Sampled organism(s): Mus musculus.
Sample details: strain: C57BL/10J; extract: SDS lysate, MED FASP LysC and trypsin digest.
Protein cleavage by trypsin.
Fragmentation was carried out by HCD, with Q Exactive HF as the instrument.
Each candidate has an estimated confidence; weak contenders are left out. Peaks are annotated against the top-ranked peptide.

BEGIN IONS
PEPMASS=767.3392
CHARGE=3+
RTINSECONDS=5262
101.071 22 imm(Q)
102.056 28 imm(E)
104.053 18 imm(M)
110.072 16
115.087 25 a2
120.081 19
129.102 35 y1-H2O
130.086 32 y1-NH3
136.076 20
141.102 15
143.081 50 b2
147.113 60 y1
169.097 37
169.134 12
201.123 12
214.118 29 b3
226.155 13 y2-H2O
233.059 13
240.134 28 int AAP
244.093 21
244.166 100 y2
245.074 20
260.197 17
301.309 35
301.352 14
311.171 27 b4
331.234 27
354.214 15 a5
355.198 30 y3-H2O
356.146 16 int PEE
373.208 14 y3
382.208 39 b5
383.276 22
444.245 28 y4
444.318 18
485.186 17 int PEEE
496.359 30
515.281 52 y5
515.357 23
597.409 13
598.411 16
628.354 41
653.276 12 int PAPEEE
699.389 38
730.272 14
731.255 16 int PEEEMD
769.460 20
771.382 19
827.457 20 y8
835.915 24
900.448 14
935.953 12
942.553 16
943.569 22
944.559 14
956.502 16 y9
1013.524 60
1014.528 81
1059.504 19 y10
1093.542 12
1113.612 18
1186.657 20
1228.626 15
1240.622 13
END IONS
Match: AAAPAPEEEMDECEQALAAEPK [high]
Chemical formula: C95H150N24O38S2
Monoisotopic mass: 2298.9984 Da
Mass error: -1.2 ppm
Organism: Mus musculus
Residues whose order the peaks leave open: P6-E12, Q15-L17